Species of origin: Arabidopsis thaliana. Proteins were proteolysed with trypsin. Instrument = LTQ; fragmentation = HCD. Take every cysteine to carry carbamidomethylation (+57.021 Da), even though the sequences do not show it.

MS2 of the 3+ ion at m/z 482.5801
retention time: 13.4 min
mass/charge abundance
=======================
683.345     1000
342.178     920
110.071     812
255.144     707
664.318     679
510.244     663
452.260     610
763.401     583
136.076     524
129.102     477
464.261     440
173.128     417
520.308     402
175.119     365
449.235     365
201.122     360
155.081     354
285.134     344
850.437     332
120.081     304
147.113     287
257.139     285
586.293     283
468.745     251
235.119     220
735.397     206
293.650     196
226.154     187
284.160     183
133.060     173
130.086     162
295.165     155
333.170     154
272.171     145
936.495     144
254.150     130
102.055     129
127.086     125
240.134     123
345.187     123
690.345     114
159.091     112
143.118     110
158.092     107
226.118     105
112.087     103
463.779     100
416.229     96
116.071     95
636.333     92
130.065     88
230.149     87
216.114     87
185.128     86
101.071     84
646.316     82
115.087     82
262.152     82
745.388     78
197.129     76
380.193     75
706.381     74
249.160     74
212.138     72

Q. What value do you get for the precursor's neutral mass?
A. 1444.718 Da = 3 × (m/z − 1.00728).

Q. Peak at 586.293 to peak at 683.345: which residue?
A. It works out to 97.052, which fits proline (P) (residue mass 97.053).

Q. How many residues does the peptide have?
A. 14 residues.

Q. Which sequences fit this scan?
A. HFGPAPGVPHSNTK (99%)

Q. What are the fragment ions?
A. [(110.07, "H immonium"), (116.07, "y2-NH3 2+"), (120.08, "F immonium"), (127.09, "int(GP-CO)"), (129.10, "y1-H2O"), (130.09, "y1-NH3"), (147.11, "y1"), (155.08, "int(GP)"), (197.13, "int(VP)"), (216.11, "y4-H2O 2+"), (226.12, "int(GPA)"), (230.15, "y2-H2O"), (235.12, "int(PH)"), (254.15, "int(PGV)"), (257.14, "a2"), (285.13, "b2"), (293.65, "y5 2+"), (333.17, "y6-H2O 2+"), (342.18, "y6 2+"), (449.24, "y4"), (468.75, "y9 2+"), (510.24, "b5"), (586.29, "y5"), (646.32, "b7-H2O"), (664.32, "b7"), (683.35, "y6"), (936.50, "y9")]

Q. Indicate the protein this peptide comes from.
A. Large ribosomal subunit protein eL18x (RPL18C, Q940B0), residues 150 to 163 (other genes whose proteins hold it: 2).

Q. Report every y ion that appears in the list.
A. y1, y4, y5, y6 and y9.

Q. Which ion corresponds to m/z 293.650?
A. The ion at m/z 293.650 is y5 2+, corresponding to the last 5 residues (HSNTK), charge 2+.

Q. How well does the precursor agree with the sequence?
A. The computed m/z is 482.5810; the error is therefore -1.8 ppm.